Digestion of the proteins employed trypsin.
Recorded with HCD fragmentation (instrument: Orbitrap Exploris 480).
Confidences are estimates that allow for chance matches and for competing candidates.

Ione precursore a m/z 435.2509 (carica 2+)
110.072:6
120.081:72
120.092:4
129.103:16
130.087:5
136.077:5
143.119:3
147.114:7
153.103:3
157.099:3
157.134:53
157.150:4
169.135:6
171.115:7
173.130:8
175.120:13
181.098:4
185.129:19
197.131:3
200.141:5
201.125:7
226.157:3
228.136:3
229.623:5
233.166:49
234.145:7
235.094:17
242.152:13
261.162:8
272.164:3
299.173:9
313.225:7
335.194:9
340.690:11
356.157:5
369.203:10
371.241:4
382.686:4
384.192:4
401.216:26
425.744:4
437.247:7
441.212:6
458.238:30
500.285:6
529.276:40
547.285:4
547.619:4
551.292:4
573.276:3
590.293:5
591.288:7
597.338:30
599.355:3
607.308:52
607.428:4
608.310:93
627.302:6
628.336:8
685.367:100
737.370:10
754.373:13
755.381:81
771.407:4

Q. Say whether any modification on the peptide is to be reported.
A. No, none.

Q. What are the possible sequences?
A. ALGVAPGER
Confidence: 95%
Also possible: nothing close

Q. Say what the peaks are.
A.
a2+ 157.134
y1+ 175.120
b2+ 185.129
internal GVA 228.136
y4++ 229.623
b3+ 242.152
y4-NH3+ 441.212
y4+ 458.238
y5+ 529.276
y7+ 685.367

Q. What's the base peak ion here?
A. For m/z 685.367, the assignment is y7+: the last 7 residues (GVAPGER), charge 1+.

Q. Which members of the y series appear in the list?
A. y1, y4, y5 and y7.

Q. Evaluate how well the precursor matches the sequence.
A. theoretical_mz=435.2456; error=+12.2 ppm.

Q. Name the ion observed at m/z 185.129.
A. That's b2+ at m/z 185.129, in other words the first 2 residues (AL), charge 1+.